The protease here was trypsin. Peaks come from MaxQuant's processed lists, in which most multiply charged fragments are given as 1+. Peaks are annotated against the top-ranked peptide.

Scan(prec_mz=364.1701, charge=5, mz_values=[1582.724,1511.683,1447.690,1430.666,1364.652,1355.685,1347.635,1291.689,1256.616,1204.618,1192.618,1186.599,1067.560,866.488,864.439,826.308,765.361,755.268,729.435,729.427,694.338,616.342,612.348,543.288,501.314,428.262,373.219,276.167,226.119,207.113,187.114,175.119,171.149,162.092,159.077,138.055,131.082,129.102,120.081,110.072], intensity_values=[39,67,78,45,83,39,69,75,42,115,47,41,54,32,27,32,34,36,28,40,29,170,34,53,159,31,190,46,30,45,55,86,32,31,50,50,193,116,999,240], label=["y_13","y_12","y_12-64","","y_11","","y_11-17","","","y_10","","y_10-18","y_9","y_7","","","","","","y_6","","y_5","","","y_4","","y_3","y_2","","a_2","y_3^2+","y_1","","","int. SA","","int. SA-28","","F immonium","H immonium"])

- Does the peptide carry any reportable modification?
  Yes, it carries oxidation on M4 and carbamidomethylation on C5.

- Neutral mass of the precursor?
  The neutral mass is 1815.814 Da, from (m/z − 1.00728) × 5.

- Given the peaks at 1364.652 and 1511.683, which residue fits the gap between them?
  Peak-to-peak difference 147.031; matches methionine (M) with oxidation, residue mass 147.035.

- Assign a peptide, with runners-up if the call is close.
  FSAM(ox)C(cam)HSNHIDKPTR (prob. 99%)

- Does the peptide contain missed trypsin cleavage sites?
  None were missed.

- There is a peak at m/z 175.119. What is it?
  m/z 175.119: y_1, the last residue (R), charge 1+.

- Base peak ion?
  The ion observed at m/z 120.081 is F immonium. It represents the immonium ion of phenylalanine.